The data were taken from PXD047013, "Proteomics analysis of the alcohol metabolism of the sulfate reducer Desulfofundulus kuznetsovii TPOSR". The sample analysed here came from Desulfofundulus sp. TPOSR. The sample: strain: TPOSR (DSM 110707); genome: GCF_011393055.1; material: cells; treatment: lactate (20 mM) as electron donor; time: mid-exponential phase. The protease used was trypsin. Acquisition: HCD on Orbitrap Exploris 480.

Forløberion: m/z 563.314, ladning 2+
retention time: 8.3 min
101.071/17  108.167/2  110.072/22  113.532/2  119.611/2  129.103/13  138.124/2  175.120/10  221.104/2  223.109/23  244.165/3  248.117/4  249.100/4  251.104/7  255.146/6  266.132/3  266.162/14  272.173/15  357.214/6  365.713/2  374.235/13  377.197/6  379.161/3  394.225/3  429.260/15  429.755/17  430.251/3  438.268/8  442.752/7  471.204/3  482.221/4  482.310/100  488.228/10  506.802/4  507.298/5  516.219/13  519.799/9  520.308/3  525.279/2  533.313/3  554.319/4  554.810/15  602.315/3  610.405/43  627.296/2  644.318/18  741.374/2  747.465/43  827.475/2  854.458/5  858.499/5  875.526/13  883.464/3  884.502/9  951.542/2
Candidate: SYQHKPIPR
Confidence: 99%
Competing matches: nothing close
Calculated mass: 1124.6091 Da; Explained intensity: 75%; Cleavages seen: 8 of 8; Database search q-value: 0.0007; Peptide ends: one end was not made by the enzyme
Explained peaks: Imm-Q at 101.071 | Imm-H at 110.072 | y(1) at 175.120 | a(2) at 223.109 | b(2) at 251.104 | y(2)-NH3 at 255.146 | int. HK at 266.162 | y(2) at 272.173 | y(6) 2+ at 374.235 | b(3) at 379.161 | int. QHK at 394.225 | y(7)-NH3 2+ at 429.755 | y(7) 2+ at 438.268 | y(4) at 482.310 | a(4) at 488.228 | b(4) at 516.219 | y(8) 2+ at 519.799 | y(5) at 610.405 | b(5)-NH3 at 627.296 | b(5) at 644.318 | b(6) at 741.374 | y(6) at 747.465 | b(7) at 854.458 | y(7)-NH3 at 858.499 | y(7) at 875.526